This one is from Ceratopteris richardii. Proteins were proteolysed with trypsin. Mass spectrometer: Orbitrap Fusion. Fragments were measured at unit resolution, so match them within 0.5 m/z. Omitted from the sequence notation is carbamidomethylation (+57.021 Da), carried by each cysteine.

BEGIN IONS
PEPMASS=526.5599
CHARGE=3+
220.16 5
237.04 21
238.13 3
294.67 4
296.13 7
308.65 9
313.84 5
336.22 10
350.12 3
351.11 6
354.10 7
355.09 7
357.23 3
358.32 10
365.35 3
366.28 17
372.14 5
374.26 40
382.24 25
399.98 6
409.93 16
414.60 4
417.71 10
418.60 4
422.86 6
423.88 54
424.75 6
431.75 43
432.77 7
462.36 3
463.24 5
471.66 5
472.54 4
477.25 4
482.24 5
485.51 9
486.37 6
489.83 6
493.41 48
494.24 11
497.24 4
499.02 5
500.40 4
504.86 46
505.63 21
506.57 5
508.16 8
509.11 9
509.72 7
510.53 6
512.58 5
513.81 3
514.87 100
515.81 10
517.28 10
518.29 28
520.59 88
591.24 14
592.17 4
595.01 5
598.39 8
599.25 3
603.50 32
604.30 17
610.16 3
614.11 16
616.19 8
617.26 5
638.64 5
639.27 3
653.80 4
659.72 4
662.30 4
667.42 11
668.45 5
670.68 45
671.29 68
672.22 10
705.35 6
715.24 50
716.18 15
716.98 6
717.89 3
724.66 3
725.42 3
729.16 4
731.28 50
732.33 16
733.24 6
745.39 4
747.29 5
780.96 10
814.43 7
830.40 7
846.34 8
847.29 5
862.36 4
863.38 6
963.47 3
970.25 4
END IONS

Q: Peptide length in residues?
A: Its length is 14 residues.

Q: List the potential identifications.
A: QGGEYHSNNPEMSK 99%

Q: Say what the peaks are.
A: 520.59 = precursor-H2O+++ | 603.50 = y(10)++ | 518.29 = b(5)-NH3 | 591.24 = y(5) | 517.28 = b(5)-H2O | 598.39 = b(11)-H2O++ | 705.35 = y(6) | 372.14 = b(4) | 592.17 = y(5) isotope